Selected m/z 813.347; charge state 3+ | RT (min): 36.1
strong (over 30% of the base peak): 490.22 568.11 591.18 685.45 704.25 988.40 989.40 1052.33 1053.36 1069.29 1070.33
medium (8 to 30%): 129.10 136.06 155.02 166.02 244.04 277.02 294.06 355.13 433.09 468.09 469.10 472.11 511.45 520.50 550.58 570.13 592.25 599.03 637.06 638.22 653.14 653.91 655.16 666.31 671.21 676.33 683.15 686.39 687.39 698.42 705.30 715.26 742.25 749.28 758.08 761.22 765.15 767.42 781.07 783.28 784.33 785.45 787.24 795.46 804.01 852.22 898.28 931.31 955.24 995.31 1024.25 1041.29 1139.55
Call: C(cam)H(cam)GGVSQDGNPGYGGSM(ox)LTGGSGGR, 40%; alternatively (cam)-C(cam)HGGVSQDGNPGYGGSM(ox)LTGGSGGR, 35%
Ions assigned (first sequence):
immonium Y 136.06
b(2) 355.13
y(5) 433.09
b(4) 469.10
y(6)-H2O 472.11
y(6) 490.22
b(5) 568.11
y(7) 591.18
y(7) 13C 592.25
b(6)-H2O or y(14) 2+ 637.06
b(6) 655.16
y(15) 2+ 685.45
y(8) 704.25
y(8) 13C 705.30
b(7) 783.28
b(8) 898.28
b(9) 955.24
y(11) 995.31
a(10) 1041.29
y(12) 1052.33
y(12) 13C 1053.36
b(10) 1069.29
b(10) 13C 1070.33
y(24) 2+ 1139.55

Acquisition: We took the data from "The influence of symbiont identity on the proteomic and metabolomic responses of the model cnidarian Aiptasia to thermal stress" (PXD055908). Origin (species): Exaiptasia diaphana. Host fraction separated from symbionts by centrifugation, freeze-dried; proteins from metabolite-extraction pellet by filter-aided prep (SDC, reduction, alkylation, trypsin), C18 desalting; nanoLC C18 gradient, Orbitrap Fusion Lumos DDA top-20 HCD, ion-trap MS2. Experimental condition: material: host tissue fraction (symbionts removed). The proteins underwent trypsin digestion. Data were collected with HCD fragmentation on Orbitrap Fusion Lumos. Fragments were measured at unit resolution, so match them within 0.5 m/z.